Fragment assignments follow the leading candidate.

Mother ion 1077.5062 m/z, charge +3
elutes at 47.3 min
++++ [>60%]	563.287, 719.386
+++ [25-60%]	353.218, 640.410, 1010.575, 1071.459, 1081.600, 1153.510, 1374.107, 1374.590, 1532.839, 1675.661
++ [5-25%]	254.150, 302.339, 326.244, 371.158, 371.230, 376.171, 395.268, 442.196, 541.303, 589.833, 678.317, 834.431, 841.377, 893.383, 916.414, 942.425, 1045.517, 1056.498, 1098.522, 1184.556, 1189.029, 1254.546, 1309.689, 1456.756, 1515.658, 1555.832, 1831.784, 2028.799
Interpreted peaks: 563.287 -> y_5, 678.317 -> y_6, 841.377 -> y_7, 942.425 -> y_8, 1071.459 -> y_9, 1184.556 -> y_10, 1515.658 -> y_13, 1675.661 -> y_14, 640.410 -> b_6, 1010.575 -> b_10, 1081.600 -> b_11, 541.303 -> b_11^2, 589.833 -> b_12^2, 1309.689 -> b_13, 1456.756 -> b_14, 1555.832 -> b_15, 326.244 -> int(VII), 371.158 -> int(PSAD), 376.171 -> int(PMF), 442.196 -> int(PSADA)
Sequence: RVIISAPSADAPMFVC[Carbamidomethyl]GC[Carbamidomethyl]NLETYDPSTMK, 99%
Mods: carbamidomethylation on C16 and carbamidomethylation on C18 | Error: +1.6 ppm | Explained intensity: 48% | Bonds covered: 14 of 28 | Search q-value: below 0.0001 | Order not fixed by the main ion series: R1-A6, P7-D10, G17-N19, P25-K29

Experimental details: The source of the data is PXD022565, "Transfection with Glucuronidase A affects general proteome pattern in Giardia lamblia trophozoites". The biological source of the sample is Giardia duodenalis assemblage B. The study tests how stable transfection with a plasmid expressing a foreign gene (E. coli glucuronidase A, GusA, with a puromycin resistance marker) changes the whole proteome of Giardia lamblia WBC6 trophozoites. Untransfected and GusA-transfected trophozoites were compared by label-free shotgun proteomics with three biological replicates each and three repeat injections. Recorded for this sample: strain: WBC6; material: trophozoites; genotype: wild type (untransfected); medium: modified TYI-S-33. For digestion, trypsin was used. The instrument was Q Exactive HF, and the fragmentation method was HCD.